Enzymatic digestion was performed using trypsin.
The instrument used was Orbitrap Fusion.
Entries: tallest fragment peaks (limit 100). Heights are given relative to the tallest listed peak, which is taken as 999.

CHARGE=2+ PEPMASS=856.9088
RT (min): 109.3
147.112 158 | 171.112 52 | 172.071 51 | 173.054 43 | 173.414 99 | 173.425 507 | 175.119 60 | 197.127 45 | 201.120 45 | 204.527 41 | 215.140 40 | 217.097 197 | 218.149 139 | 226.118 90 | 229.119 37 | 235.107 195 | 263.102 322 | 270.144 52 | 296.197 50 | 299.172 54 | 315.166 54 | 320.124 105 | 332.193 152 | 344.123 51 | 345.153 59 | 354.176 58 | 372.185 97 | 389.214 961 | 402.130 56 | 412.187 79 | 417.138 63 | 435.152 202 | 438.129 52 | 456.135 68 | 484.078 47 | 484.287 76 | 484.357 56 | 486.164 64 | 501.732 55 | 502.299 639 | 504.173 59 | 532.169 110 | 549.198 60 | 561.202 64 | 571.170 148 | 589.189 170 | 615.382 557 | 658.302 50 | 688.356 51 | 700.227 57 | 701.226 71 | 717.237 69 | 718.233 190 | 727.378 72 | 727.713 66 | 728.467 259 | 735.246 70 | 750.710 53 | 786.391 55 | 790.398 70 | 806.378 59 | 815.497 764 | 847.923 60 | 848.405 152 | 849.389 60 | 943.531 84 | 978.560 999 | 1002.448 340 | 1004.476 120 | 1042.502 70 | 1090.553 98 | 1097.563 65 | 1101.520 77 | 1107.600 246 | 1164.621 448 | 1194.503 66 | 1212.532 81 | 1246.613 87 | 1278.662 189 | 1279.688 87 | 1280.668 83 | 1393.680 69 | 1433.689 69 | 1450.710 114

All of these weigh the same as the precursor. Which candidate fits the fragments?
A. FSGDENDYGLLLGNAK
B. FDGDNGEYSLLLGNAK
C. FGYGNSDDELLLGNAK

The answer is B, FDGDNGEYSLLLGNAK.

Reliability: 0.99
Fragment matches:
y1: 147.112
y2: 218.149
y3: 332.193
y4: 389.214
y5: 502.299
y6: 615.382
y7: 728.467
y8: 815.497
y9: 978.560
y10: 1107.600
y11: 1164.621
y12: 1278.662
y13: 1393.680
y14: 1450.710
b2: 263.102
b3: 320.124
b4: 435.152
b5: 549.198
b7: 735.246
y2-NH3: 201.120
y3-NH3: 315.166
y4-NH3: 372.185
y13-H2O++: 688.356
y14-NH3: 1433.689
b4-H2O: 417.138
b5-NH3: 532.169
b6-NH3: 589.189
b7-H2O: 717.237
b7-NH3: 718.233
b11-NH3: 1194.503
a2: 235.107
precursor-NH3++: 848.405
int LG: 171.112
int NG: 172.071
int DG: 173.054